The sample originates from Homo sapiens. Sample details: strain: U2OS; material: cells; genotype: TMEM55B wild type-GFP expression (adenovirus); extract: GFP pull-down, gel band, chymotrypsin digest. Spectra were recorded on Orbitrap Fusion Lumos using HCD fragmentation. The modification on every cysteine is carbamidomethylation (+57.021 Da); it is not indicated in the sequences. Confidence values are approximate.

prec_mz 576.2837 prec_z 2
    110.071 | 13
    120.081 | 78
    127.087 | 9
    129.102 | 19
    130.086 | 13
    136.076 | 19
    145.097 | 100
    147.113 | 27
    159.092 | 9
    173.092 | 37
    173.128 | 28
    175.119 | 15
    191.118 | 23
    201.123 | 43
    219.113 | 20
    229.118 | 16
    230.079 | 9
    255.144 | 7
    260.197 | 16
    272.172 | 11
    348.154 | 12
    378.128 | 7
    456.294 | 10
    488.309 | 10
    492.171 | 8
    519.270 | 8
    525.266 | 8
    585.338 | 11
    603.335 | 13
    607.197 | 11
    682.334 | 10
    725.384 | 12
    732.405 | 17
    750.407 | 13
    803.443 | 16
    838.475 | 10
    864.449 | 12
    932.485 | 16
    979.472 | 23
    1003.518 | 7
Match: TADNFN(+0.98)DILK
Confidence: firm, 99%
Modified residues: deamidation on N6 | Elemental formula: C50H78N12O19 | Matched intensity: 60% | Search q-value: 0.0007 | Protein's organism: Homo sapiens
Ion assignments: 145.097 -> a2+, 120.081 -> immonium F, 201.123 -> int(DI-CO), 173.092 -> b2+, 147.113 -> y1+, 979.472 -> y8+, 129.102 -> y1-H2O+, 260.197 -> y2+, 229.118 -> int(DI), 750.407 -> y6+, 603.335 -> y5+, 130.086 -> y1-NH3+, 864.449 -> y7+, 488.309 -> y4+, 230.079 -> int(DN), 492.171 -> int(DNFN(+0.98)), 378.128 -> int(FN(+0.98)D)